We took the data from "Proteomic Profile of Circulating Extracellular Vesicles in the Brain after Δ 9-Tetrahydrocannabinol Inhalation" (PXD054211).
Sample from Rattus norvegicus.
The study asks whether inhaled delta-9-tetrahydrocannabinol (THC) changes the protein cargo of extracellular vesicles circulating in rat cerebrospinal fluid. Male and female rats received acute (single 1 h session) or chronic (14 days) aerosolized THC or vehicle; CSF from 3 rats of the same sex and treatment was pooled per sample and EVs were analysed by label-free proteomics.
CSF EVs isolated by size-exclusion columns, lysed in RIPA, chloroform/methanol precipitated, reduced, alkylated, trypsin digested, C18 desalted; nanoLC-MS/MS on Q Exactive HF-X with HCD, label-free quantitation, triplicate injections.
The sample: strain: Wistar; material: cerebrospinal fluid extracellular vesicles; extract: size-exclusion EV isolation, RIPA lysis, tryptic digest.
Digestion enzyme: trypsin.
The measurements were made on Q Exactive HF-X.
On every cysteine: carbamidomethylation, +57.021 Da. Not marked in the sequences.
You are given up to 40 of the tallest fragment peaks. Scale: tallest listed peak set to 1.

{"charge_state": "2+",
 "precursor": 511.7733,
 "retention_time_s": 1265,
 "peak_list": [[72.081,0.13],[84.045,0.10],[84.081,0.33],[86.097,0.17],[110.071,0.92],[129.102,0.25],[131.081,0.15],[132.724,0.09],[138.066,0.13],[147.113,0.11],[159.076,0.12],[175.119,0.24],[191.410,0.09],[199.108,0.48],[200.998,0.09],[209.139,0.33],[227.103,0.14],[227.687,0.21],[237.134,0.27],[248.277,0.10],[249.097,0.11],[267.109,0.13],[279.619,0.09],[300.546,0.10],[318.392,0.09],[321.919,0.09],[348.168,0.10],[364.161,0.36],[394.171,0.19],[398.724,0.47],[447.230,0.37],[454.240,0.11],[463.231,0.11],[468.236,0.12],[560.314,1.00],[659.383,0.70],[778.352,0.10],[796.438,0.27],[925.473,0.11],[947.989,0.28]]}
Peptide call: PEHVISQGR
How sure: secure
PTMs: none; Elemental formula: C43H71N15O14; Precursor mass error: +1.5 ppm; Cleavages seen: 5 of 8; Taxon: Rattus norvegicus; Precursor neutral mass: 1021.532 Da; Specificity: one end was not made by the enzyme
Fragment annotation: 72.08 is imm. V | 84.05 is imm. E-18 | 86.10 is imm. L/I | 110.07 is imm. H | 175.12 is y1 | 199.11 is a2 | 209.14 is int HV-28 | 227.10 is b2 | 237.13 is int HV | 249.10 is int EH-18 | 267.11 is int EH | 364.16 is b3 | 398.72 is y7^2 | 447.23 is y4 | 454.24 is y8-18^2 | 463.23 is b4 | 560.31 is y5 | 659.38 is y6 | 796.44 is y7